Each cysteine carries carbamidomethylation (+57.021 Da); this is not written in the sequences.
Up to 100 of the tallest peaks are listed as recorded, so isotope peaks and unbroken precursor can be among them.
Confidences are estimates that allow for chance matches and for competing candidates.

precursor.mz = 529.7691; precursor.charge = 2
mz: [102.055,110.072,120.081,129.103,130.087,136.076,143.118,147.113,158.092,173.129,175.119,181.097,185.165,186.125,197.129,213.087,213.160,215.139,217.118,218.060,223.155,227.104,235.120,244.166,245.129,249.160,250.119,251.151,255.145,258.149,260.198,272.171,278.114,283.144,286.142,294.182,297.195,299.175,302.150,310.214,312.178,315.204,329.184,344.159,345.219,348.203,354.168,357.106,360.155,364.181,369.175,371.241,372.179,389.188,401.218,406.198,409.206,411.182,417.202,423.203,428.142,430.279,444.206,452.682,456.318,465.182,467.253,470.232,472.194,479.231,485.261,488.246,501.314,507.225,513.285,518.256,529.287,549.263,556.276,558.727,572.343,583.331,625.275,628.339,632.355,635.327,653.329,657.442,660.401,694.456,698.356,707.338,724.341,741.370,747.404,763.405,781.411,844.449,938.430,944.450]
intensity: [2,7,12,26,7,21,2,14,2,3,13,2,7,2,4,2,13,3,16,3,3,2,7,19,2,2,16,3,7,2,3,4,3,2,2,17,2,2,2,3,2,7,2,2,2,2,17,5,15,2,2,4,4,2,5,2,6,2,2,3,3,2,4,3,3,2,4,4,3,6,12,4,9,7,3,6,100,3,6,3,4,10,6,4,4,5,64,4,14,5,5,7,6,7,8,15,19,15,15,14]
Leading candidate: NYKPFDFK [99%]
PTMs: none
Chemical formula: C52H71N11O13
Calculated mass: 1057.5233 Da
Mass error: +0.3 ppm
Share of listed intensity explained: 28%
Bond coverage: 6 of 7
From protein: Fatty acid desaturase domain-containing protein (PPAR00522_LOCUS2161, A0A7S0YAH9)
Observed mass: 1057.524 Da
Order not shown by the fragments: N1-Y2
Ions assigned:
147.113 → y1
294.182 → y2
409.206 → y3
556.276 → y4
653.329 → y5
278.114 → b2
129.103 → y1-H2O
130.087 → y1-NH3
250.119 → a2
360.155 → int(PFD)
507.225 → int(PFDF)
120.081 → immonium F
136.076 → immonium Y

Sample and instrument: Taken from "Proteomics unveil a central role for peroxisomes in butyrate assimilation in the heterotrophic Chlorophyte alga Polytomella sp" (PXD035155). Taxonomy: Polytomella sp. SAG 198.80. Sample details: strain: SAG 198.80; material: cells; medium: HAP medium with acetate (1 gC/L); time: exponential growth phase. enzyme=trypsin. Note that the instrument was Q Exactive HF.